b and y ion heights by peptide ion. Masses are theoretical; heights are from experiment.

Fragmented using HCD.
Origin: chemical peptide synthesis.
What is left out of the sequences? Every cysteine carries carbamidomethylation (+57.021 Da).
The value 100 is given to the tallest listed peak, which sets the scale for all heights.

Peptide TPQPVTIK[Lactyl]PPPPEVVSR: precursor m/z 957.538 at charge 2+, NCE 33
[
- 175.12,7 (y1)
- 199.11,3 (b2)
- 327.17,5 (b3)
- 424.22,3 (b4)
- 460.29,2 (y4)
- 489.27,3 (y9++)
- 523.29,6 (b5)
- 624.34,4 (b6)
- 686.38,2 (y6)
- 737.42,2 (b7)
- 783.44,4 (y7)
- 880.49,12 (y8)
- 937.54,5 (b8)
- 977.54,100 (y9)
- 1177.66,28 (y10)
- 1290.74,10 (y11)
- 1391.79,16 (y12)
- 1490.86,3 (y13)
- 1587.91,14 (y14)
]

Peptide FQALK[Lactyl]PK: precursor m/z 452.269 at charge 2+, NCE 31
[
- 147.11,18 (y1)
- 244.17,90 (y2)
- 276.13,54 (b2)
- 279.19,2 (y4++)
- 330.69,1 (b5++)
- 347.17,17 (b3)
- 378.73,2 (y6++)
- 379.22,5 (b6++)
- 444.28,25 (y3)
- 460.26,2 (b4)
- 557.37,25 (y4)
- 628.40,100 (y5)
- 660.37,3 (b5)
- 756.46,13 (y6)
- 757.42,1 (b6)
]

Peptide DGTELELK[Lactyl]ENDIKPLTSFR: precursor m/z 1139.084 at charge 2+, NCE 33
[
- 173.06,1 (b2)
- 175.12,15 (y1)
- 274.10,10 (b3)
- 322.19,4 (y2)
- 403.15,15 (b4)
- 409.22,12 (y3)
- 510.27,10 (y4)
- 516.23,10 (b5)
- 544.26,1 (b9++)
- 623.35,2 (y5)
- 645.27,15 (b6)
- 720.40,100 (y6)
- 758.36,5 (b7)
- 760.41,5 (y12++)
- 816.95,7 (y13++)
- 848.50,30 (y7)
- 938.01,3 (y15++)
- 958.47,5 (b8)
- 961.58,29 (y8)
- 1076.61,13 (y9)
- 1081.57,2 (y18++)
- 1087.52,1 (b9)
- 1190.65,30 (y10)
- 1319.70,41 (y11)
- 1519.81,30 (y12)
- 1632.90,16 (y13)
- 1761.94,11 (y14)
- 1767.90,1 (b15)
- 1875.02,3 (y15)
]

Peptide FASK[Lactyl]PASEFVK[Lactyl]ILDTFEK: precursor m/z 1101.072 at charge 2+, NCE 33
[
- 147.11,6 (y1)
- 219.11,60 (b2)
- 276.16,8 (y2)
- 306.14,9 (b3)
- 423.22,14 (y3)
- 506.26,11 (b4)
- 524.27,33 (y4)
- 603.31,8 (b5)
- 639.30,33 (y5)
- 752.38,45 (y6)
- 839.44,2 (b14++)
- 848.45,13 (y14++)
- 865.47,38 (y7)
- 948.50,3 (y15++)
- 1065.58,54 (y8)
- 1136.56,2 (b10)
- 1164.65,24 (y9)
- 1311.72,24 (y10)
- 1336.68,2 (b11)
- 1440.76,10 (y11)
- 1527.79,22 (y12)
- 1598.83,10 (y13)
- 1677.87,10 (b14)
- 1695.88,100 (y14)
- 1896.00,1 (y15)
]

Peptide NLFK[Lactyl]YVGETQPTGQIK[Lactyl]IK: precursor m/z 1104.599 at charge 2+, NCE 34
[
- 147.11,8 (y1)
- 228.13,42 (b2)
- 260.20,9 (y2)
- 375.20,56 (b3)
- 460.31,38 (y3)
- 573.40,18 (y4)
- 575.32,34 (b4)
- 701.46,4 (y5)
- 738.38,14 (b5)
- 758.48,18 (y6)
- 837.45,9 (b6)
- 859.52,3 (y7)
- 956.58,100 (y8)
- 1023.51,2 (b8)
- 1084.64,6 (y9)
- 1185.68,24 (y10)
- 1314.73,9 (y11)
- 1371.75,62 (y12)
- 1470.82,26 (y13)
- 1633.88,18 (y14)
- 1834.00,3 (y15)
]

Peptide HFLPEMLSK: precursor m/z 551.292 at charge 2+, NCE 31
[
- 147.11,78 (y1)
- 234.14,27 (y2)
- 285.13,44 (b2)
- 304.16,100 (y5++)
- 312.66,1 (b5++)
- 347.23,8 (y3)
- 398.22,18 (b3)
- 409.23,1 (y7++)
- 434.72,1 (b7++)
- 478.27,10 (y4)
- 607.31,1 (y5)
- 624.31,10 (b5)
- 704.36,19 (y6)
- 755.35,13 (b6)
- 817.45,16 (y7)
- 868.44,5 (b7)
- 955.47,1 (b8)
- 964.52,18 (y8)
]

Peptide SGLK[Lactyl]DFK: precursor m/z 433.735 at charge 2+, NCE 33
[
- 145.06,22 (b2)
- 147.11,42 (y1)
- 258.14,8 (b3)
- 294.18,98 (y2)
- 305.17,3 (y4++)
- 361.71,10 (y5++)
- 390.22,3 (y6++)
- 409.21,38 (y3)
- 458.26,4 (b4)
- 573.29,4 (b5)
- 609.32,100 (y4)
- 720.36,1 (b6)
- 722.41,30 (y5)
- 779.43,38 (y6)
]

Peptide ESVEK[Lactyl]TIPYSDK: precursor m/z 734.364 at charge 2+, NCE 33
[
- 147.11,26 (y1)
- 217.08,8 (b2)
- 262.14,8 (y2)
- 349.17,16 (y3)
- 512.24,9 (y4)
- 609.29,100 (y5)
- 722.37,7 (y6)
- 823.42,15 (y7)
- 1023.54,5 (y8)
]

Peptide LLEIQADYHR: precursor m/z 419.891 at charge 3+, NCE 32
[
- 156.59,1 (y2++)
- 175.12,44 (y1)
- 227.18,35 (b2)
- 238.12,12 (y3++)
- 295.64,4 (y4++)
- 312.18,23 (y2)
- 331.16,5 (y5++)
- 356.22,12 (b3)
- 395.19,14 (y6++)
- 451.73,18 (y7++)
- 469.30,3 (b4)
- 475.24,46 (y3)
- 516.25,21 (y8++)
- 542.28,1 (b9++)
- 572.79,10 (y9++)
- 590.27,37 (y4)
- 597.36,1 (b5)
- 661.31,100 (y5)
- 668.40,1 (b6)
- 789.36,75 (y6)
- 902.45,22 (y7)
- 1031.49,3 (y8)
]

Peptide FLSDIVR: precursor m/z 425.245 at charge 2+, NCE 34
[
- 175.12,59 (y1)
- 261.16,7 (b2)
- 274.19,6 (y2)
- 387.27,38 (y3)
- 502.30,11 (y4)
- 589.33,100 (y5)
- 702.41,25 (y6)
]

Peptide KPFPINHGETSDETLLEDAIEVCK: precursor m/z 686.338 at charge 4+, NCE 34
[
- 147.11,31 (y1)
- 226.15,14 (b2)
- 307.14,78 (y2)
- 373.22,20 (b3)
- 406.21,47 (y3)
- 535.25,60 (y4)
- 561.29,11 (b10++)
- 648.34,51 (y5)
- 662.32,74 (b12++)
- 719.38,26 (y6)
- 726.84,73 (b13++)
- 777.37,100 (b14++)
- 811.38,7 (y14++)
- 833.91,51 (b15++)
- 834.40,94 (y7)
- 890.45,15 (b16++)
- 954.97,6 (b17++)
- 963.45,70 (y8)
- 1020.53,11 (b9)
- 1076.53,27 (y9)
]

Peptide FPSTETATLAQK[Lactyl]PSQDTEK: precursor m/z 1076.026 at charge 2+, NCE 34
[
- 245.13,9 (b2)
- 377.20,12 (y3)
- 492.23,9 (y4)
- 620.29,8 (y5)
- 804.37,100 (y7)
- 1004.49,21 (y8)
- 1203.59,32 (y10)
- 1417.72,10 (y12)
]